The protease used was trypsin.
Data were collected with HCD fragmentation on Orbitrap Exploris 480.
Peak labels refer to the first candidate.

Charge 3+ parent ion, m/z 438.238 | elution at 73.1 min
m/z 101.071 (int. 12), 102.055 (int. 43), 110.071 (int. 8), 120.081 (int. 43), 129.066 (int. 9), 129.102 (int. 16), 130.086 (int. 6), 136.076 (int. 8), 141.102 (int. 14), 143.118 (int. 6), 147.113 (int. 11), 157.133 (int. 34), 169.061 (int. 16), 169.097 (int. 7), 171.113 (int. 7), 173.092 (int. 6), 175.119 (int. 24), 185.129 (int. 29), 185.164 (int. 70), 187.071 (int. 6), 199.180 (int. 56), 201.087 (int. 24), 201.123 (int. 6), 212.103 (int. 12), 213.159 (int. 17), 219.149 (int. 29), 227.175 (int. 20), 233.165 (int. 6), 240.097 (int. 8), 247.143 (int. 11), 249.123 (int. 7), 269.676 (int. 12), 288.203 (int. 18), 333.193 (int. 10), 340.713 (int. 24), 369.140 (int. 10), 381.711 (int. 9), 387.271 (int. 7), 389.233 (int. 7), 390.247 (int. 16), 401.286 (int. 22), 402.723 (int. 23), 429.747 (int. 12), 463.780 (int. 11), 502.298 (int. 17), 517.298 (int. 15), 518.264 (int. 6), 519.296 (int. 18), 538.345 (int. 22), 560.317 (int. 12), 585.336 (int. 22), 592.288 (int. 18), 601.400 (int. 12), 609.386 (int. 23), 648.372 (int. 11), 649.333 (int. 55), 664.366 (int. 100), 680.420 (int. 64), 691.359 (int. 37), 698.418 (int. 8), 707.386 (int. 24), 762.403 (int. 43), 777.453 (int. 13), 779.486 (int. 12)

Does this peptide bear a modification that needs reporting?
No, there is none to report.

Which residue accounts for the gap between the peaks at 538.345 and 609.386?
Gap: 71.041 | Match: alanine (A) | Residue mass: 71.037

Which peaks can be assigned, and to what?
175.119	y1+
288.203	y2+
401.286	y3+
538.345	y4+
269.676	y4++
609.386	y5+
680.420	y6+
340.713	y6++
779.486	y7+
390.247	y7++
463.780	y8++
187.071	b2+
519.296	y9-H2O++
169.061	b2-H2O+
240.097	b3-H2O+
369.140	b4-H2O+
102.055	a1+
110.071	Imm-H
120.081	Imm-F

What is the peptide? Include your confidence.
EGAEFVAAHIIR - 99%

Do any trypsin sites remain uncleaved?
It has none.

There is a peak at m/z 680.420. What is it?
At m/z 680.420: y6+, corresponding to the last 6 residues (AAHIIR), charge 1+.

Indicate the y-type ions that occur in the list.
y1, y2, y3, y4, y5, y6, y7 and y8.

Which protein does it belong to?
Endonuclease (RL4171, Q1MBM3, Rhizobium johnstonii), residues 314 to 325; the same sequence is also encoded elsewhere (other genes: 12).